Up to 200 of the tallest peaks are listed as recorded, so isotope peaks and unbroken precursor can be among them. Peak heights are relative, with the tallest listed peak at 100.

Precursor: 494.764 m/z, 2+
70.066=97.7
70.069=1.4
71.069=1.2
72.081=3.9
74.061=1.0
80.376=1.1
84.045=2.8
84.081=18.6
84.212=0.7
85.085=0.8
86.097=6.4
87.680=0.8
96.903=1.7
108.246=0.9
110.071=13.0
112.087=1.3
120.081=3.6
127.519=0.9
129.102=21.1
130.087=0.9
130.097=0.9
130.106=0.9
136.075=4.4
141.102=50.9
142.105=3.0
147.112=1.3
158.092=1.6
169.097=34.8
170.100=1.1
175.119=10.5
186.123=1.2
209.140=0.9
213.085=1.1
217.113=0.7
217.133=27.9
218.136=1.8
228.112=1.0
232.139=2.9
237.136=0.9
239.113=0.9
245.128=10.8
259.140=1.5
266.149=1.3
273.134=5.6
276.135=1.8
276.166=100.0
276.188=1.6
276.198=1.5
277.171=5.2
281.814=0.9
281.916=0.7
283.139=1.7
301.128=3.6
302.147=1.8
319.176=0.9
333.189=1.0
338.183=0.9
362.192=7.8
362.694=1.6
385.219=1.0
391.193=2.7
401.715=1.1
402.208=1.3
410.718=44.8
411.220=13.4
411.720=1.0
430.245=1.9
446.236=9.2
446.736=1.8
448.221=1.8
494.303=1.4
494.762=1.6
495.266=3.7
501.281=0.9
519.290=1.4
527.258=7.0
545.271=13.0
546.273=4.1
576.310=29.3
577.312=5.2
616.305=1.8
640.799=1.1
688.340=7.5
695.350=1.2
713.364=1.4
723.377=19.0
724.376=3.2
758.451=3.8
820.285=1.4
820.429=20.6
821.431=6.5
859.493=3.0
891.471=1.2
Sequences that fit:
  PAPFGKDTR (prob. 99%)
Formula: C44H69N13O13
Calculated monoisotopic mass: 987.5138 Da
Matched intensity: 82%
Bonds covered: 8 of 8
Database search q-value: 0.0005
Termini: one end was not made by the enzyme
Ion assignments: 70.066 imm(P); 71.069 imm(P) isotope; 74.061 imm(T); 84.081 imm(K-NH3); 85.085 imm(K-NH3) isotope; 112.087 imm(R-NH3); 120.081 imm(F); 141.102 a2; 142.105 a2 isotope; 158.092 y1-NH3; 169.097 b2; 170.100 b2 isotope; 175.119 y1; 186.123 int GK; 217.133 int PF-CO; 218.136 int PF-CO isotope; 245.128 int PF; 259.140 y2-NH3; 266.149 b3; 276.166 y2; 277.171 y2 isotope; 302.147 int PFG; 333.189 int FGK; 362.192 y6++; 362.694 y6++ isotope; 391.193 y3; 401.715 y7-H2O++; 402.208 y7-NH3++; 410.718 y7++; 411.220 y7++ isotope; 411.720 y7++ 2nd isotope; 430.245 int PFGK; 446.236 y8++; 446.736 y8++ isotope; 448.221 int FGKD; 494.762 p++; 501.281 y4-H2O; 519.290 y4; 545.271 int PFGKD; 546.273 int PFGKD isotope; 576.310 y5; 577.312 y5 isotope; 695.350 b7-H2O; 713.364 b7; 723.377 y6; 724.376 y6 isotope; 820.429 y7; 821.431 y7 isotope; 891.471 y8

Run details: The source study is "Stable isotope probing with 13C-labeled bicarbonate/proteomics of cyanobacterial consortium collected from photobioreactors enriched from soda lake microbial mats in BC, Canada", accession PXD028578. Organism: Phormidium sp. OSCR. Experimental condition: material: cell pellet; treatment: 13C-bicarbonate (2% 13C); setting: stirred photobioreactor, 16:8 h light:dark. Proteolysis: trypsin. Instrument and fragmentation method: Q Exactive, HCD.